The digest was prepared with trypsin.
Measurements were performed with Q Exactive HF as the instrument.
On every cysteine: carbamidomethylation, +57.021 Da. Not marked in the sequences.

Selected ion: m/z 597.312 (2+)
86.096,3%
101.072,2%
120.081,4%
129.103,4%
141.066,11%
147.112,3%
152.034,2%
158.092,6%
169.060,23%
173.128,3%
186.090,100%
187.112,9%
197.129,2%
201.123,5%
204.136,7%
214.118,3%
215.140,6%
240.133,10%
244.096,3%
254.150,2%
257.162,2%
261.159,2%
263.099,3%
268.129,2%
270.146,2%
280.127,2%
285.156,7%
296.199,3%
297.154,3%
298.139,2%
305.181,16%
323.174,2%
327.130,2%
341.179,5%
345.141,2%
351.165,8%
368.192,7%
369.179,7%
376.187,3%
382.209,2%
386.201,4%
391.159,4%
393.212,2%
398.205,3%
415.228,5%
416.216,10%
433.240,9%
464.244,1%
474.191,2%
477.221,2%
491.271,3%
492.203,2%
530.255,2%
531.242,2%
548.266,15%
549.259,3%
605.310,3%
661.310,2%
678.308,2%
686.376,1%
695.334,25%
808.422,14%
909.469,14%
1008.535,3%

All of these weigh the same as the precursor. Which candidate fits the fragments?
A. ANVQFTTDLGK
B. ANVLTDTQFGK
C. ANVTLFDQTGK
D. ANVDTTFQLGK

C
Ion matches (b and y): 6 for A, 7 for B, 12 for C and 6 for D.

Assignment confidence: 99%
What each peak is: 186.09 [b2], 695.33 [y6], 169.06 [b2-NH3], 305.18 [y3], 548.27 [y5], 909.47 [y8], 808.42 [y7], 416.22 [y4-NH3], 433.24 [y4], 369.18 [b4-NH3], 368.19 [b4-H2O], 285.16 [b3], 204.14 [y2], 215.14 [int(TL)], 158.09 [a2], 201.12 [int(VT)], 415.23 [y4-H2O], 391.16 [int(FDQ)], 129.10 [y1-H2O], 386.20 [b4], 120.08 [imm(F)], 147.11 [y1], 173.13 [int(VT-CO)], 86.10 [imm(L/I)], 214.12 [int(NV)], 1008.54 [y9], 376.19 [int(LFD)], 268.13 [b3-NH3], 101.07 [imm(Q)], 327.13 [int(DQT-H2O)], 345.14 [int(DQT)], 261.16 [int(LF)], 530.26 [y5-H2O], 531.24 [y5-NH3], 678.31 [y6-NH3], 197.13 [int(TL-H2O)], 257.16 [a3]